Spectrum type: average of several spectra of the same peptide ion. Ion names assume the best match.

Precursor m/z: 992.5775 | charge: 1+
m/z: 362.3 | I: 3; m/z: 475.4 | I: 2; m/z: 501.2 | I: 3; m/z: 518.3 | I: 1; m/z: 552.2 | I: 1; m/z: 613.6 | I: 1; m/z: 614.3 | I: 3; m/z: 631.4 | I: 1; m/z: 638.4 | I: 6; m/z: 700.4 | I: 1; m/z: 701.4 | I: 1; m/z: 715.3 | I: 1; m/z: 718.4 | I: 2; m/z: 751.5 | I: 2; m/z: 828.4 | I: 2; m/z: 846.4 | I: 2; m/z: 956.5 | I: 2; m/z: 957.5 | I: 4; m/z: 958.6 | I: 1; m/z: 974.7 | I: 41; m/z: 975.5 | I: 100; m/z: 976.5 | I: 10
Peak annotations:
475.4,y4
638.4,y5
751.5,y6
974.7,precursor-H2O
975.5,precursor-NH3
Candidate peptides:
  QLIYLSQK, 99%
Theoretical neutral mass: 991.5702 Da
Share of listed intensity explained: 79%
Cleavages seen: 3 of 7
Protein: Albumin (ALB, P19121)
Location: 243-250
Species: Gallus gallus

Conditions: The biological source of the sample is Gallus gallus. For these spectra the fragmentation method was CID. The fragment scans are low resolution (about ±0.5 m/z).